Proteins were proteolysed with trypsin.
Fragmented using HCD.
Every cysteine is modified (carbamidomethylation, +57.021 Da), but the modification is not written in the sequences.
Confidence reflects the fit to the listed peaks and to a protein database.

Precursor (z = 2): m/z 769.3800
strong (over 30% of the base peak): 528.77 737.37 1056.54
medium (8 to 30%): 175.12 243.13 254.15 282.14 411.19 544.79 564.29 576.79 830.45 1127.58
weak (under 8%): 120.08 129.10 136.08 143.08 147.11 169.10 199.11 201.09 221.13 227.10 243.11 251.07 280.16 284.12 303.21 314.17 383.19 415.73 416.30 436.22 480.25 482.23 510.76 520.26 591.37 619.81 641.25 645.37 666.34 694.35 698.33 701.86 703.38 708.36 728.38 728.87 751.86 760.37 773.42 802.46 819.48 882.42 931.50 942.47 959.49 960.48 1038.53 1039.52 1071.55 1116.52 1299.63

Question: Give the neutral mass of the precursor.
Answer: That works out to 1536.745 Da: (m/z − 1.00728) × 2.

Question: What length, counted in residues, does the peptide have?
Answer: Number of residues: 14.

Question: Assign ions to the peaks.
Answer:
175.12 y1 +R
303.21 y2 +K
416.30 y3 +L
645.37 y5 +ND
773.42 y6 +Q
830.45 y7 +G
415.73 y7++
959.49 y8 +E
480.25 y8++
1056.54 y9 +P
528.77 y9++
1127.58 y10 +A
564.29 y10++
282.14 b3 +(pyro)-QGI
411.19 b4 +E
482.23 b5 +A
942.47 y8-NH3
1038.53 y9-H2O
1039.52 y9-NH3
520.26 y9-NH3++
619.81 y11-H2O++
254.15 a3
383.19 a4
169.10 int AP
199.11 int PE-CO
201.09 int EA
227.10 int PE
243.11 int QN
243.13 int IE
284.12 int PEG
314.17 int IEA
641.25 int PEGQND

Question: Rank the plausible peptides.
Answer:
1. (pyro)-QGIEAPEGQNDLKR - 90%

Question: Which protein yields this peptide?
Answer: Branchpoint-bridging protein (SF1, A0A2B4SHZ5), residues 260 to 273.

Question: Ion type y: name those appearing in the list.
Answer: y1, y2, y3, y5, y6, y7, y8, y9 and y10.